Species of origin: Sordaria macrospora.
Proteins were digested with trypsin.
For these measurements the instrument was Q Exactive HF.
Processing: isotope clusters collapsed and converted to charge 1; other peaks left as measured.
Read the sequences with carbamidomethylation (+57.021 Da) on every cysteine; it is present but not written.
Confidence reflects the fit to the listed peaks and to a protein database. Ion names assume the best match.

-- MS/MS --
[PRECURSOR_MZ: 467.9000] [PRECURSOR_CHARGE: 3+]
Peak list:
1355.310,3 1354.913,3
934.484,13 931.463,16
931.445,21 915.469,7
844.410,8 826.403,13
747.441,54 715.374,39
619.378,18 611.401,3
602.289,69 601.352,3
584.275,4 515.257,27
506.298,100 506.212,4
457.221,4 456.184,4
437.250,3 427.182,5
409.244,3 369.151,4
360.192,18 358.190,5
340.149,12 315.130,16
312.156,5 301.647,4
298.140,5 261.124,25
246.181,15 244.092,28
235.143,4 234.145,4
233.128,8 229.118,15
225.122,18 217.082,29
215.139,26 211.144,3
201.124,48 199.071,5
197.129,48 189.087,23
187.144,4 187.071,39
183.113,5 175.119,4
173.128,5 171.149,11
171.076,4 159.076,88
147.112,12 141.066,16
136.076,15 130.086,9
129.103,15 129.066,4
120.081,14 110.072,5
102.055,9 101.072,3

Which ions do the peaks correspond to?
a1: 102.055
immonium H: 110.072
y1-H2O: 129.103
y1-NH3: 130.086
y1: 147.112
a2: 215.139
b2-H2O: 225.122
y2: 234.145
y6++: 301.647
b3-H2O: 340.149
y7++: 358.190
int. SGSH: 369.151
y9-H2O++: 457.221
y5: 515.257
y6-H2O: 584.275
y6: 602.289
y7: 715.374
y8-H2O: 826.403
y8: 844.410
y9: 931.445

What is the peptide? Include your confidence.
1. ELDLSELSGSHSK (prob. 99%)